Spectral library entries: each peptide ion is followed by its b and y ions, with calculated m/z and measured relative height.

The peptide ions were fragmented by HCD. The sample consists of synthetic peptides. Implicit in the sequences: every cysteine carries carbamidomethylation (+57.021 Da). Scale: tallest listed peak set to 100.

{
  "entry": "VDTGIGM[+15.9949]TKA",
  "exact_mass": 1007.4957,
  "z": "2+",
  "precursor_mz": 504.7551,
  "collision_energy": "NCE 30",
  "Mz": [909.435, 794.408, 693.360, 636.339, 523.254, 486.256, 466.233, 397.707, 373.172, 347.184, 319.198, 318.673, 316.150, 218.150, 215.103],
  "abundance": [54, 92, 68, 25, 100, 11, 8, 28, 14, 3, 11, 8, 15, 11, 88],
  "assignment": ["y9", "y8", "y7", "y6", "y5", "b5", "y4", "y8²⁺", "b4", "y7²⁺", "y3", "y6²⁺", "b3", "y2", "b2"]
}

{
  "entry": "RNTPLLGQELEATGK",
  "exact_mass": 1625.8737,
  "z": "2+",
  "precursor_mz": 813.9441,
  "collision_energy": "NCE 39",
  "Mz": [1480.775, 1322.706, 1251.669, 1122.627, 1009.543, 932.468, 880.500, 752.441, 695.420, 618.346, 582.336, 505.262, 440.754, 376.724, 376.219, 372.199, 305.182, 271.151, 204.134, 147.113],
  "abundance": [3, 8, 44, 17, 100, 4, 40, 35, 73, 8, 58, 31, 3, 10, 36, 18, 57, 7, 91, 39],
  "assignment": ["b14", "b12", "b11", "b10", "b9", "y9", "b8", "b7", "b6", "y6", "b5", "y5", "b8²⁺", "b7²⁺", "y4", "b3", "y3", "b2", "y2", "y1"]
}

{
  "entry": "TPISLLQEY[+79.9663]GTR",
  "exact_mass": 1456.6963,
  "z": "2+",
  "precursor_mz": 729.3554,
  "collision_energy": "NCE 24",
  "Mz": [1283.592, 1259.603, 1182.544, 1146.519, 1125.523, 1059.487, 946.403, 882.493, 833.319, 753.451, 705.260, 678.832, 630.305, 625.392, 576.218, 573.763, 530.247, 512.308, 473.705, 399.224, 333.188, 312.192, 276.167, 199.108, 175.119],
  "abundance": [2, 22, 1, 100, 7, 37, 90, 9, 34, 14, 37, 62, 37, 40, 21, 4, 1, 29, 2, 26, 12, 41, 3, 19, 7],
  "assignment": ["b11", "y10", "b10", "y9", "b9", "y8", "y7", "b8", "y6", "b7", "y5", "y11²⁺", "y10²⁺", "b6", "y4", "y9²⁺", "y8²⁺", "b5", "y7²⁺", "b4", "y3", "b3", "y2", "b2", "y1"]
}

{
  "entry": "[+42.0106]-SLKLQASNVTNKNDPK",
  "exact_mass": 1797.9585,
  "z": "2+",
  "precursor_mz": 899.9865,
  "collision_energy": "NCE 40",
  "Mz": [1555.807, 1428.744, 1315.660, 1187.601, 1116.564, 1029.532, 983.552, 915.489, 884.484, 816.421, 715.373, 683.409, 612.372, 601.330, 484.313, 473.235, 371.229, 359.193, 244.166, 147.113],
  "abundance": [2, 2, 2, 5, 4, 2, 1, 2, 1, 8, 9, 2, 5, 8, 37, 12, 10, 4, 100, 19],
  "assignment": ["b14", "y13", "y12", "y11", "y10", "y9", "b9", "y8", "b8", "y7", "y6", "b6", "b5", "y5", "b4", "y4", "b3", "y3", "y2", "y1"]
}

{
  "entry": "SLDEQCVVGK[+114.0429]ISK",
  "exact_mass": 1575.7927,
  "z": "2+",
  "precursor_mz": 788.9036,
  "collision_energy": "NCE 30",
  "Mz": [1376.684, 1261.657, 1230.578, 1132.614, 1004.556, 931.419, 844.525, 832.351, 745.457, 733.282, 688.846, 646.388, 631.332, 589.367, 573.251, 566.811, 445.193, 347.229, 316.150, 234.145, 201.123, 147.113],
  "abundance": [15, 11, 4, 23, 79, 3, 41, 8, 76, 11, 11, 100, 3, 13, 9, 4, 14, 23, 37, 34, 28, 9],
  "assignment": ["y11", "y10", "b10", "y9", "y8", "b8", "y7", "b7", "y6", "b6", "y11²⁺", "y5", "y10²⁺", "y4", "b5", "y9²⁺", "b4", "y3", "b3", "y2", "b2", "y1"]
}